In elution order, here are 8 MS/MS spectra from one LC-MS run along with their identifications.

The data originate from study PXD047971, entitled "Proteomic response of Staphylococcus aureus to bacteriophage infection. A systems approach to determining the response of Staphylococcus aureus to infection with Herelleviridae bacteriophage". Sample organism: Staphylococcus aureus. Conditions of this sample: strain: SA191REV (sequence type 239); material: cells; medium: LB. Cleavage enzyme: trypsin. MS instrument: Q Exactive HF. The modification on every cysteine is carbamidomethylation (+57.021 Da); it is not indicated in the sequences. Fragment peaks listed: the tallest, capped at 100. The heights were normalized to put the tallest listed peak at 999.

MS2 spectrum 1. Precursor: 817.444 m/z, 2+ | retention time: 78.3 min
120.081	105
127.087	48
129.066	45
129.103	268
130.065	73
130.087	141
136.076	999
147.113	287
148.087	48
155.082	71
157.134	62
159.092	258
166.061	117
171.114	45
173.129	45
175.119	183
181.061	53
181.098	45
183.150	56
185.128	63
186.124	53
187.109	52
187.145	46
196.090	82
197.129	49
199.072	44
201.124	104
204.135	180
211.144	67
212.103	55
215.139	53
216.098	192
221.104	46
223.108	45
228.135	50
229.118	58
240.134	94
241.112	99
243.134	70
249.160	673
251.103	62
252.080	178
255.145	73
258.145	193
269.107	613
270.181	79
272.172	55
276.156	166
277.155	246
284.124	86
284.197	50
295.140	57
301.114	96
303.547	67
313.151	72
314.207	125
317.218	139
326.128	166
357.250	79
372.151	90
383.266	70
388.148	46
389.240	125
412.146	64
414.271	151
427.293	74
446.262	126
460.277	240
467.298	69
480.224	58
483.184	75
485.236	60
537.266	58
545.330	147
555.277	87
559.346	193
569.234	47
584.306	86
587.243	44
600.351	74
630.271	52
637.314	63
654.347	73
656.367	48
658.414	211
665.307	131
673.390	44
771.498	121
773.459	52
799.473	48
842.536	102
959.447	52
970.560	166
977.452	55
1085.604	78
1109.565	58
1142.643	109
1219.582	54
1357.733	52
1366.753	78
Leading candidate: IYSQGDQAIVVAIEK 99%
Molecular formula: C73H120N18O24
Interpreted peaks: y1 (147.113) | y2 (276.156) | y3 (389.240) | y4 (460.277) | y5 (559.346) | y6 (658.414) | y7 (771.498) | y8 (842.536) | y11 (1142.643) | y13 (1357.733) | b2 (277.155) | y1-H2O (129.103) | y1-NH3 (130.087) | y2-H2O (258.145) | b9-NH3 (959.447) | a2 (249.160) | int(VVA) (270.181) | int(AIV) (284.197) | int(QGD) (301.114) | int(GDQA) (372.151) | int(AIVV) (383.266) | int(SQGD) (388.148) | Imm-Y (136.076)

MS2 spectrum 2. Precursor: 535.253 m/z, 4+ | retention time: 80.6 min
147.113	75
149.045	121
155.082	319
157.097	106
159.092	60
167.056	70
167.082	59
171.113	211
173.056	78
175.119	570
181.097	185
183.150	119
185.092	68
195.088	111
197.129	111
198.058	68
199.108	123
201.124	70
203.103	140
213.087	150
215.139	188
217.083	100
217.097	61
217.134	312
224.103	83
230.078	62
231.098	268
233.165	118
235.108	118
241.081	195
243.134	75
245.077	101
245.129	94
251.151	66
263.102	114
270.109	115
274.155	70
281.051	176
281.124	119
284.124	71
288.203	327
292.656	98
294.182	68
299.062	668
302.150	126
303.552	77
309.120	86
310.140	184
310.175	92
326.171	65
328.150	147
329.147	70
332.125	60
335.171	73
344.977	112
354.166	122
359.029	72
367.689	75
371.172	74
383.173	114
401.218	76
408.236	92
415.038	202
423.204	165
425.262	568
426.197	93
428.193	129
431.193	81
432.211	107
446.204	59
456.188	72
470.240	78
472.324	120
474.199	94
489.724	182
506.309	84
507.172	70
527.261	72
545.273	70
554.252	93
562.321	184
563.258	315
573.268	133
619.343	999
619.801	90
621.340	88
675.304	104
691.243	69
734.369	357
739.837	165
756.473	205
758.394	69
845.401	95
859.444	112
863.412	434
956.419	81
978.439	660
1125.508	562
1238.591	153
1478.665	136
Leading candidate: VGDGPFPTELFDEDGHHIR 99%
Molecular formula: C95H136N26O31
Interpreted peaks: y1 (175.119) | y2 (288.203) | y3 (425.262) | y4 (562.321) | y5 (619.343) | y5++ (310.175) | y6 (734.369) | y6++ (367.689) | y7 (863.412) | y7++ (432.211) | y8 (978.439) | y8++ (489.724) | y9 (1125.508) | y9++ (563.258) | y10 (1238.591) | y10++ (619.801) | b2 (157.097) | b4 (329.147) | b5 (426.197) | b6 (573.268) | y3-NH3 (408.236) | y7-H2O (845.401) | y7-H2O++ (423.204) | y9-H2O++ (554.252) | a6 (545.273) | int(GP) (155.082) | int(PT-CO) (171.113) | int(GD) (173.056) | int(PT-H2O) (181.097) | int(GH) (195.088) | int(PT) (199.108) | int(TE-CO) (203.103) | int(TE-H2O) (213.087) | int(EL-CO) (215.139) | int(DE-CO) (217.083) | int(PF-CO) (217.134) | int(GDG) (230.078) | int(TE) (231.098) | int(FD-CO) (235.108) | int(EL) (243.134) | int(DE) (245.077) | int(PF) (245.129) | int(HI) (251.151) | int(FD) (263.102) | int(DGP) (270.109) | int(GPF) (302.150) | int(PTE-H2O) (310.140) | int(PTE) (328.150) | int(FDED) (507.172)

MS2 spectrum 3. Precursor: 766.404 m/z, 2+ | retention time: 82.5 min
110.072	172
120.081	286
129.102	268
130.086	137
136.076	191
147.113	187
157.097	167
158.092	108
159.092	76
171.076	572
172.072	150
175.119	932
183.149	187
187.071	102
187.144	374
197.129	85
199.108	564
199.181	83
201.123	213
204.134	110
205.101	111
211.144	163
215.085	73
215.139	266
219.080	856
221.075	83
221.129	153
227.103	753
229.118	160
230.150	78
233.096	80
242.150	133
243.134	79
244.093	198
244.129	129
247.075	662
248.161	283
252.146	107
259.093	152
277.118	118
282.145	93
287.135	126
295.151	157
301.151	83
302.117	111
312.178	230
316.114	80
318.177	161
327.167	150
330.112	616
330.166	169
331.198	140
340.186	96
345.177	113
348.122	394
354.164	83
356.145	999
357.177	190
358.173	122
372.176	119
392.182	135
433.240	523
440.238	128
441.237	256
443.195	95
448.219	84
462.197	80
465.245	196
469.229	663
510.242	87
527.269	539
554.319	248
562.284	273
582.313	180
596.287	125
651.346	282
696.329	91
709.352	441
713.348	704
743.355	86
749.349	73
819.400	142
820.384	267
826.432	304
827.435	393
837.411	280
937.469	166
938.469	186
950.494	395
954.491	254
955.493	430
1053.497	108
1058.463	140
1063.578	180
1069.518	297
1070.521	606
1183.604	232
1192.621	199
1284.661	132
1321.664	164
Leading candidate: IPEELLQFEGQTK 99%
Molecular formula: C69H110N16O23
Interpreted peaks: y1 (147.113) | y2 (248.161) | y4 (433.240) | y5 (562.284) | y6 (709.352) | y7 (837.411) | y8 (950.494) | y9 (1063.578) | y10 (1192.621) | y11 (1321.664) | b2 (211.144) | b3 (340.186) | b4 (469.229) | b5 (582.313) | y1-H2O (129.102) | y1-NH3 (130.086) | y2-H2O (230.150) | y7-H2O (819.400) | y7-NH3 (820.384) | a2 (183.149) | a4 (441.237) | a5 (554.319) | int(GQT) (287.135) | int(EEL-H2O) (354.164) | int(PEE) (356.145) | int(EEL) (372.176) | int(QFEG) (462.197) | Imm-F (120.081)
Likely co-fragmented peptide: DMTLDQLWSQHR [z=2] - y1 (175.119) | b2 (247.075) | y2 (312.178) | b3 (348.122) | y3 (440.238) | y4 (527.269) | y5 (713.348) | y6 (826.432) | y7 (954.491) | y8 (1069.518)

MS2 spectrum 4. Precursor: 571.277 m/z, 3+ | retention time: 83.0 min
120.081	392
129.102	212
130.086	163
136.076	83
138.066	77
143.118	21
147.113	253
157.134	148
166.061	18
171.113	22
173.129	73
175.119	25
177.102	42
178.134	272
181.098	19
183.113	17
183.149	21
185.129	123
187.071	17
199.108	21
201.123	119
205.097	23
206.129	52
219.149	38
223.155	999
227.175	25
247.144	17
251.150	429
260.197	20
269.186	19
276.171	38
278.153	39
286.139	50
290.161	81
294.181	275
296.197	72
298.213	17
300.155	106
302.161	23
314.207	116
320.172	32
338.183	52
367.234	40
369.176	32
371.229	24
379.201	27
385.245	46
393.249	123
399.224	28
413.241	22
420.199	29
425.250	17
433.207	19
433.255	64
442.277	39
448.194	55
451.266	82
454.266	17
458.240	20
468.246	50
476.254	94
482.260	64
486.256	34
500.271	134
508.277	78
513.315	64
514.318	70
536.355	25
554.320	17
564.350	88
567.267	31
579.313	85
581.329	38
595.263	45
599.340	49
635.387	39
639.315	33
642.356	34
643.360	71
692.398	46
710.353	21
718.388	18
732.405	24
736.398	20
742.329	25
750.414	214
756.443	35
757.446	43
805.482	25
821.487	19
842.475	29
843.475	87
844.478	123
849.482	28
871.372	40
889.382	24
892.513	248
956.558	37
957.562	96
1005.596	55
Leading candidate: EAQHFFELAYPTMK 99%
Molecular formula: C80H114N18O22S
Interpreted peaks: y1 (147.113) | y2 (278.153) | y3 (379.201) | y4 (476.254) | y5 (639.315) | y6 (710.353) | b7 (889.382) | y1-H2O (129.102) | y1-NH3 (130.086) | y3-H2O++ (181.098) | y4-H2O (458.240) | b4-H2O (448.194) | b5-H2O (595.263) | b6-H2O (742.329) | b7-H2O (871.372) | Imm-F (120.081) | Imm-Y (136.076)
Likely co-fragmented peptide: HISLIADVFK [z=2] - b2 (251.150) | y2 (294.181) | b3 (338.183) | y3 (393.249) | b4 (451.266) | y4 (508.277) | b5 (564.350) | y5 (579.313) | b6 (635.387) | y6 (692.398) | b7 (750.414) | y7 (805.482) | b8 (849.482) | y8 (892.513) | y9 (1005.596)

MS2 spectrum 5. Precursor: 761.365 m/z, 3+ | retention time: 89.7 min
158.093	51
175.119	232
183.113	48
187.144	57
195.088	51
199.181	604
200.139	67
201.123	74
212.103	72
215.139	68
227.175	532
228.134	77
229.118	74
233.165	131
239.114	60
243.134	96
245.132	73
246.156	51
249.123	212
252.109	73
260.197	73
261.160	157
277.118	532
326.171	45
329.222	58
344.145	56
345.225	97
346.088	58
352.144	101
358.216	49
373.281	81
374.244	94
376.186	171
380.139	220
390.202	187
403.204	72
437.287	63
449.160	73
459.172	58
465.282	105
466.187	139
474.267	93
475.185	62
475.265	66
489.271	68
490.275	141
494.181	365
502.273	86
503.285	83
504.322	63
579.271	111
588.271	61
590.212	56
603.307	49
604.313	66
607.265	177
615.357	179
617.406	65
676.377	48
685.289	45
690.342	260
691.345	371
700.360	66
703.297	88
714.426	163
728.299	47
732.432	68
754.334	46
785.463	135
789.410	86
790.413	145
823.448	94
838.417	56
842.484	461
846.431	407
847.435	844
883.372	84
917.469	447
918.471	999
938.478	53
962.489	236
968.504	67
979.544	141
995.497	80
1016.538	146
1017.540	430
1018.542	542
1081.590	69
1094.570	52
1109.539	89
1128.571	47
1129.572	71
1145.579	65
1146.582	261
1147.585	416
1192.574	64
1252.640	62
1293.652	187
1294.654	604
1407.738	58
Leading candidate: (-17.03)-QMHNIFEFGTDHGAVLVNNR 99%
Molecular formula: C100H148N30O30S
Interpreted peaks: y1 (175.119) | y3 (403.204) | y4 (502.273) | y5 (615.357) | y6 (714.426) | y7 (785.463) | y8 (842.484) | y9 (979.544) | y9++ (490.275) | y10 (1094.570) | y12 (1252.640) | y13++ (700.360) | y15++ (838.417) | b3 (380.139) | b4 (494.181) | b5 (607.265) | b6 (754.334) | b7 (883.372) | y1-NH3 (158.093) | y13-H2O++ (691.345) | a3 (352.144) | a4 (466.187) | a5 (579.271) | int(GAV) (228.134) | int(IFE) (390.202)
Likely co-fragmented peptide: ILFEVAGVSEEVAR [z=2] - b2 (227.175) | y2 (246.156) | y3 (345.225) | b3 (374.244) | y4 (474.267) | b4 (503.285) | y5 (603.307) | y6 (690.342) | y7 (789.410) | y8 (846.431) | y9 (917.469) | y10 (1016.538) | y11 (1145.579)

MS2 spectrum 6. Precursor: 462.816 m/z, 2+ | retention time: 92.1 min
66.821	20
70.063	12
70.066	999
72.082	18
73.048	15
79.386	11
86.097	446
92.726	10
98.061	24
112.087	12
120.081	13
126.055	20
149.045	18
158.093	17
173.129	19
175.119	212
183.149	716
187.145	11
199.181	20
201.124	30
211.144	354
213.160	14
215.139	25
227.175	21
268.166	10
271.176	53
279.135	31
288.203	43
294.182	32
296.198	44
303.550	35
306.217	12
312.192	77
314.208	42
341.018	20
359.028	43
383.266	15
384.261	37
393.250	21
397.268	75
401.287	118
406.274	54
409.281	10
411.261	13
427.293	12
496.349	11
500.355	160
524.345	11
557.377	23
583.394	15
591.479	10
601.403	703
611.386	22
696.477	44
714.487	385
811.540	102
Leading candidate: LPLTVLLR 99%
Molecular formula: C44H81N11O10
Interpreted peaks: y1 (175.119) | y2 (288.203) | y3 (401.287) | y4 (500.355) | y5 (601.403) | y6 (714.487) | y7 (811.540) | y7++ (406.274) | b2 (211.144) | b5 (524.345) | y1-NH3 (158.093) | y2-NH3 (271.176) | y3-NH3 (384.261) | y5-H2O (583.394) | y6-H2O (696.477) | y7-H2O++ (397.268) | b3-H2O (306.217) | a2 (183.149) | a5 (496.349) | int(TV-CO) (173.129) | int(LT-CO) (187.145) | int(LL-CO) (199.181) | int(TV) (201.124) | int(VL) (213.160) | int(LT) (215.139) | int(LL) (227.175) | int(PLT-H2O) (294.182) | int(LTV-H2O) (296.198) | int(PLT) (312.192) | int(LTV) (314.208) | int(PLTV) (411.261) | int(LTVL) (427.293) | Imm-P (70.066) | Imm-V (72.082) | Imm-L/I (86.097) | Imm-R-NH3 (112.087)

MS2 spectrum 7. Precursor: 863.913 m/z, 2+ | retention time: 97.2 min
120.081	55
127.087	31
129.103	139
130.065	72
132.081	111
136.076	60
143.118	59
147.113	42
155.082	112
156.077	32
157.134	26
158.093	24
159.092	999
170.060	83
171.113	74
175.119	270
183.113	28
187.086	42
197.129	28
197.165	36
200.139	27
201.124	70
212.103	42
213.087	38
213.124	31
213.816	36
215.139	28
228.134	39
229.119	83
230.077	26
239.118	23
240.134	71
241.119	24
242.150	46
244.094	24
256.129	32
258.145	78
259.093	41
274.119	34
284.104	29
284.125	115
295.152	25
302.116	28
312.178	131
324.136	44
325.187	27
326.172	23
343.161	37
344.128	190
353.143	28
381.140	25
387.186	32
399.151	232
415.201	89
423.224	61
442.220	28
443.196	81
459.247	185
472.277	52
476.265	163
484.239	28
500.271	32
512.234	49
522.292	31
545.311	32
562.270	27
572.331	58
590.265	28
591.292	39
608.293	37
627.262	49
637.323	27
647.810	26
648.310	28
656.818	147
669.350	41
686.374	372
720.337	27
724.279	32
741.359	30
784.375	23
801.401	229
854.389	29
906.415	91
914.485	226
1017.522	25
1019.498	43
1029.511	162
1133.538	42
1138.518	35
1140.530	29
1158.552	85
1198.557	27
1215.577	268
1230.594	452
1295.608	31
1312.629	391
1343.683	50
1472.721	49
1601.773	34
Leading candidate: IDWPGEDIDNIFHR 99%
Molecular formula: C78H111N21O24
Interpreted peaks: y1 (175.119) | y2 (312.178) | y3 (459.247) | y4 (572.331) | y5 (686.374) | y6 (801.401) | y7 (914.485) | y8 (1029.511) | y9 (1158.552) | y10 (1215.577) | y10++ (608.293) | y11 (1312.629) | y11++ (656.818) | b2 (229.119) | b3 (415.201) | y1-NH3 (158.093) | y2-NH3 (295.152) | y3-NH3 (442.220) | y5-NH3 (669.350) | y6-NH3 (784.375) | y10-NH3 (1198.557) | y11-NH3 (1295.608) | y11-H2O++ (647.810) | y11-NH3++ (648.310) | a2 (201.124) | int(PG-CO) (127.087) | int(PG) (155.082) | int(NI-CO) (200.139) | int(NI) (228.134) | int(DN) (230.077) | int(DW-CO) (274.119) | int(PGE) (284.125) | int(DW) (302.116) | int(IDN) (343.161) | int(PGED) (399.151) | int(PGEDI) (512.234) | int(PGEDID) (627.262) | Imm-F (120.081) | Imm-W (159.092)

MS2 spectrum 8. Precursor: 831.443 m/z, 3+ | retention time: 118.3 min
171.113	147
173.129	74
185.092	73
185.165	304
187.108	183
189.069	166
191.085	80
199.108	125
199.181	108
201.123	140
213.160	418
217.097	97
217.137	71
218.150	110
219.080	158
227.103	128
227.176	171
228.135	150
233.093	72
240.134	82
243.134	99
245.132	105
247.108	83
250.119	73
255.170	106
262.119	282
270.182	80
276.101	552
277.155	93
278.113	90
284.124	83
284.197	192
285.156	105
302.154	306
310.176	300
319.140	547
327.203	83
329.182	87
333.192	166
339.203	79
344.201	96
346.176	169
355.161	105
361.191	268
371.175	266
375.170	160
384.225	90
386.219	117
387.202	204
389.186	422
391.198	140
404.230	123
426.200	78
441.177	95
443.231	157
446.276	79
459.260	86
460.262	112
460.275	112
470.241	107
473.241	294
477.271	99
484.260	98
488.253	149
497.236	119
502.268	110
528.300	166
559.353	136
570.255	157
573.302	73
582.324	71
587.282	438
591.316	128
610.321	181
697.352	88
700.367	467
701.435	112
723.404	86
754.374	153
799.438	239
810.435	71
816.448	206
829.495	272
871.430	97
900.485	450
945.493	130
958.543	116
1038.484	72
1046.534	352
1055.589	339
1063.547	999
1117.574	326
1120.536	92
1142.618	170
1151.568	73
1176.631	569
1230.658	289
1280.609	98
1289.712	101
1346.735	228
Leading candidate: VLMLENSTYSVISPEGAAALLWK 99%
Molecular formula: C114H182N26O34S
Interpreted peaks: y2 (333.192) | y3 (446.276) | y6 (701.435) | y8 (829.495) | y9 (958.543) | y10 (1055.589) | y10++ (528.300) | y11 (1142.618) | b2 (213.160) | b3 (344.201) | b6 (700.367) | y18-NH3++ (945.493) | b8-NH3 (871.430) | b10-H2O (1120.536) | a2 (185.165)
Likely co-fragmented peptide: FNGILATEGAEVLEAK [z=2] - y2 (218.150) | b2 (262.119) | b3 (319.140) | y4 (460.275) | y8 (816.448) | y10 (1046.534) | y11 (1117.574) | y12 (1230.658)